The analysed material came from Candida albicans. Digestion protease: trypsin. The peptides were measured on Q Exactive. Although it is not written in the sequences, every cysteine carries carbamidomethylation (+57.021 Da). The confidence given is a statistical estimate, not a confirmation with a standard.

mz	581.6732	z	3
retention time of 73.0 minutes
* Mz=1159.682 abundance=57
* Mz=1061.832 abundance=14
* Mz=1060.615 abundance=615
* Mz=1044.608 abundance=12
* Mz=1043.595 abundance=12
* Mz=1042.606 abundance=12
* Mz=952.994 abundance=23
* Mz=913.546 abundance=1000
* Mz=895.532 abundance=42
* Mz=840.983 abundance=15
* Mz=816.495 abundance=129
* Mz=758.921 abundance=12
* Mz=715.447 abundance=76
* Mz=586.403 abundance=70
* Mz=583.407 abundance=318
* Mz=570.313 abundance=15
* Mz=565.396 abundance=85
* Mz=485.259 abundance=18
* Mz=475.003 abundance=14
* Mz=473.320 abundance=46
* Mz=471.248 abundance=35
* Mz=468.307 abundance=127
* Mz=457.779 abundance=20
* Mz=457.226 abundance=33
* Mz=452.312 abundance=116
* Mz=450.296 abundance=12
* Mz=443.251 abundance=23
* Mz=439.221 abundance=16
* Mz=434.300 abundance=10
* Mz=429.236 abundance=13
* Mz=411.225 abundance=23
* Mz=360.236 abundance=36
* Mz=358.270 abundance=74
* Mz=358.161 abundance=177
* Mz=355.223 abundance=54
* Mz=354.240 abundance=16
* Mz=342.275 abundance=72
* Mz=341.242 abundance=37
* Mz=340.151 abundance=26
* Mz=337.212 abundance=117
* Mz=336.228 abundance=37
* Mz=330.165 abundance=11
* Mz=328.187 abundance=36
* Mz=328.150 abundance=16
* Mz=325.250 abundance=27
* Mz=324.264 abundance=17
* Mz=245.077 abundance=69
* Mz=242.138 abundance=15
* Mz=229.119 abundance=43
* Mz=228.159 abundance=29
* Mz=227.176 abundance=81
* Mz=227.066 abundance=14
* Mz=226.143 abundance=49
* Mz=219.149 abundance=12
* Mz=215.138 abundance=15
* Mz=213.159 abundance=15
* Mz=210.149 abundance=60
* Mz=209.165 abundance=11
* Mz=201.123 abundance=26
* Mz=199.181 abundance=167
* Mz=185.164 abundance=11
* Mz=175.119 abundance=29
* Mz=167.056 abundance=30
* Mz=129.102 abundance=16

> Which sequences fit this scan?
* ILEDLVFPTEIIGKR (99%)

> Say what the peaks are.
175.12 [y1], 360.24 [y3], 473.32 [y4], 586.40 [y5], 715.45 [y6], 816.50 [y7], 913.55 [y8], 1060.62 [y9], 1159.68 [y10], 758.92 [y13²⁺], 227.18 [b2], 471.25 [b4], 895.53 [y8-H2O], 1042.61 [y9-H2O], 1043.60 [y9-NH3], 209.17 [b2-H2O], 199.18 [a2], 443.25 [a4], 185.16 [internal LV-CO], 201.12 [internal DL-CO], 213.16 [internal LV], 227.07 [internal ED-H2O], 229.12 [internal DL], 245.08 [internal ED], 328.15 [internal PTE], 328.19 [internal DLV], 340.15 [internal LED-H2O], 358.16 [internal LED], 457.23 [internal EDLV]

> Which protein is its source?
Small ribosomal subunit protein eS7 (RPS7A, Q5AJ93), residues 121 to 135.

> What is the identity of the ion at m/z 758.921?
You are looking at y13²⁺ at m/z 758.921, which corresponds to the last 13 residues (EDLVFPTEIIGKR), charge 2+.